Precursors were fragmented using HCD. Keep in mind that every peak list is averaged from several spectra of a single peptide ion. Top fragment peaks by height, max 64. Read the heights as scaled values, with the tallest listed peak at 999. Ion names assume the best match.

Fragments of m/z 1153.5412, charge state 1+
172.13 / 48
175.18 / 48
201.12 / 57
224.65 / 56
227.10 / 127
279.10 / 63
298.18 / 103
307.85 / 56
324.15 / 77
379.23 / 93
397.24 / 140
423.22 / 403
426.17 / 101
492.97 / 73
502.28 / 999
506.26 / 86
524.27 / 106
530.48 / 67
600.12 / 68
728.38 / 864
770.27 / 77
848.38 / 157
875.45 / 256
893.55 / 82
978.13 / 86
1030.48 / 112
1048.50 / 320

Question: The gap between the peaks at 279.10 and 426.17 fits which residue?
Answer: The difference is 147.07, which corresponds to phenylalanine (F), residue mass 147.07.

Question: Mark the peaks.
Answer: {"502.28": "y5", "728.38": "y7", "423.22": "internal-PEPV", "1048.50": "b9", "875.45": "y8", "848.38": "b7", "397.24": "internal-PVTV", "227.10": "internal-PE", "1030.48": "b9-H2O", "524.27": "internal-PEPVT", "298.18": "internal-PVT", "426.17": "b3", "324.15": "internal-PEP", "279.10": "b2", "201.12": "internal-VT"}

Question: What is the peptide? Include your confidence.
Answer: DYFPEPVTVS
Match confidence: 0.99
Next best: none

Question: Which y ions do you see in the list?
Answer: y5, y7 and y8.

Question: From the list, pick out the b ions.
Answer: b2, b3, b7 and b9.

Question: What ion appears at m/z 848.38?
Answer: m/z 848.38 is due to b7, that is, the first 7 residues (DYFPEPV), charge 1+.